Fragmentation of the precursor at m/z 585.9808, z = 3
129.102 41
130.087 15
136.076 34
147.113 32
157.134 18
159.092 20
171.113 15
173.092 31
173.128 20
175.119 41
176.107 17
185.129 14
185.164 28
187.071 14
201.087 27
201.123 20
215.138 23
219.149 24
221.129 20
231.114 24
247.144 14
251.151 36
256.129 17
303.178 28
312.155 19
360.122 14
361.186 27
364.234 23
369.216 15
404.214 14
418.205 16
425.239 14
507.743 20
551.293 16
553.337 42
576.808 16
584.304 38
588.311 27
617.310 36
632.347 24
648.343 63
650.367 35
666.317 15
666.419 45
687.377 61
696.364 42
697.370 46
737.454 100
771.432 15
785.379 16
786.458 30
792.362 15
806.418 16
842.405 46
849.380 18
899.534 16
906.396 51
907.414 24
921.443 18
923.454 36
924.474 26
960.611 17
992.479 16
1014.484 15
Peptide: KPDVIIALGGGSPM(ox)DAAK - highly likely
Modifications: oxidation on M14
Calculated monoisotopic mass: 1754.9237 Da
Precursor error: -1.8 ppm
Explained intensity: 31%
Cleavages seen: 8 of 17
Specificity: one end was not made by the enzyme
Order taken from the database: K1-I5, G11-M14, D15-A17
Annotation: 147.11 y1+ +K | 404.21 y4+ +DAA | 792.36 y8+ | 849.38 y9+ +G | 906.40 y10+ +G | 553.34 b5+ | 666.42 b6+ +I | 737.45 b7+ +A | 129.10 y1-H2O+ | 130.09 y1-NH3+ | 201.12 y2-NH3+ | 584.30 y6-CH4SO+ | 785.38 y9-CH4SO+ | 842.41 y10-CH4SO+ | 312.16 internal PDV | 360.12 internal PM(ox)D | 425.24 internal PDVI

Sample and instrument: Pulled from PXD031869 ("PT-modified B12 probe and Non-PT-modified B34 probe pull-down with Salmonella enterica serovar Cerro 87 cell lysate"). Sample organism: Salmonella enterica subsp. enterica serovar Cerro. The sample: strain: Cerro 87; material: cell lysate pull-down; medium: LB; treatment: PT-modified DNA probe B12 pull-down. The digest was prepared with trypsin. Mass spectrometer used: Q Exactive.